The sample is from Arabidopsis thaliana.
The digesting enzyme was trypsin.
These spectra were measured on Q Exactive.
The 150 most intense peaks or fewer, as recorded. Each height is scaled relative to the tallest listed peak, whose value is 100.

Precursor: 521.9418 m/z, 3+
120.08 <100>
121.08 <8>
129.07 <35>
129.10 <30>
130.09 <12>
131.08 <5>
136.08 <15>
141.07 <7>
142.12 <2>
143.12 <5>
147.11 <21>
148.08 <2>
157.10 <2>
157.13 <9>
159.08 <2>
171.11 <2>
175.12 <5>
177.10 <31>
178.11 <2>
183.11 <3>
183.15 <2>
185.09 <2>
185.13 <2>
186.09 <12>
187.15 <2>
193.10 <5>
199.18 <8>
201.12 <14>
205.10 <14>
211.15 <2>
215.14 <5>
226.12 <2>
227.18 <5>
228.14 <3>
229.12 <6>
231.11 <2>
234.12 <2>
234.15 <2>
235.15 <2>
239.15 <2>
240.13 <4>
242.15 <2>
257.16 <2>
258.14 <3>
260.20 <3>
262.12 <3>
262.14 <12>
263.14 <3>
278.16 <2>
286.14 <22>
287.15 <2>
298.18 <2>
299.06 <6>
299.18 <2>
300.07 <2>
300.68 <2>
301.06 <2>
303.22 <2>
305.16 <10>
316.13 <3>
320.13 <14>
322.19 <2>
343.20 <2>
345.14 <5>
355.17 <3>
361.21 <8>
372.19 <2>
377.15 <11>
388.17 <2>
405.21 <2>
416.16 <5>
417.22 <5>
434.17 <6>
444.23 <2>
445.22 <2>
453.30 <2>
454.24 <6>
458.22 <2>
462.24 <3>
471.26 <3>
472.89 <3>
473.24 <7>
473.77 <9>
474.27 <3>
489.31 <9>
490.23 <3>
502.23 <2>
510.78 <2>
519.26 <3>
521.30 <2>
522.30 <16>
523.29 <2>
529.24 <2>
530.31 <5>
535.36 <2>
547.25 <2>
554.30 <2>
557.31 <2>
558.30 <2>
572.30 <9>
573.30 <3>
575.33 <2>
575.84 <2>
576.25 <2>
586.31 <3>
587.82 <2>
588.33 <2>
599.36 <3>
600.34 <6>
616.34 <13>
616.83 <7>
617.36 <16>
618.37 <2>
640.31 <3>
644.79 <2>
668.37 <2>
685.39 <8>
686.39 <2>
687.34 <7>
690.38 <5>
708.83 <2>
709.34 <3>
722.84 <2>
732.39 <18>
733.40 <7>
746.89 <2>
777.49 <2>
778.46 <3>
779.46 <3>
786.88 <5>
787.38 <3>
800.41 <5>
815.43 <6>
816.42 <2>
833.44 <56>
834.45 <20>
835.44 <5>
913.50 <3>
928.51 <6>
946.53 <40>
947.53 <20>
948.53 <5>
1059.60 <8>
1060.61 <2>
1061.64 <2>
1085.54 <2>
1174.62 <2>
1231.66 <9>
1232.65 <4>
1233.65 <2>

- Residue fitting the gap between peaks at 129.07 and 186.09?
  The match is glycine (G): gap 57.02, residue mass 57.02.

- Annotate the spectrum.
  120.08 imm. F, 121.08 imm. F isotope, 129.07 b2, 129.10 y1-H2O, 130.09 y1-NH3, 147.11 y1, 177.10 GF-CO internal, 178.11 GF-CO internal isotope, 186.09 b3, 187.15 LT-CO internal, 199.18 IL-CO internal, 201.12 DI-CO internal, 205.10 GF internal, 215.14 LT internal, 227.18 IL internal, 229.12 DI internal, 257.16 QK internal, 262.14 y2, 286.14 GDI internal, 287.15 GDI internal isotope, 300.68 y5-NH3^2, 320.13 FGD internal, 343.20 y3-H2O, 345.14 TDQ internal, 361.21 y3, 372.19 DQK internal, 377.15 GFGD internal, 417.22 y7^2, 458.22 LTDQ internal, 471.26 DQKV internal, 473.24 TDQK internal, 473.77 y8^2, 474.27 y8^2 isotope, 489.31 y4, 530.31 y9^2, 587.82 y10^2, 588.33 y10^2 isotope, 599.36 y5-H2O, 600.34 y5-NH3, 616.34 y11^2, 616.83 y11^2 isotope, 617.36 y5, 618.37 y5 isotope, 732.39 y6, 733.40 y6 isotope, 746.89 y14^2, 815.43 y7-H2O, 816.42 y7-NH3, 833.44 y7, 834.45 y7 isotope, 928.51 y8-H2O, 946.53 y8, 947.53 y8 isotope, 948.53 y8 2nd isotope, 1059.60 y9, 1060.61 y9 isotope, 1174.62 y10, 1231.66 y11

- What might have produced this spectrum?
  AGGFGDILTDQKVDK
Reliability: near certain, 99%

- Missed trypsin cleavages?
  After K12; 1 in total.

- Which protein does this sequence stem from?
  6-phosphogluconate dehydrogenase, decarboxylating 2 (PGD2, Q9FWA3), residues 311 to 325.

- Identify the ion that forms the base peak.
  It is imm. F at m/z 120.08: the immonium ion of phenylalanine.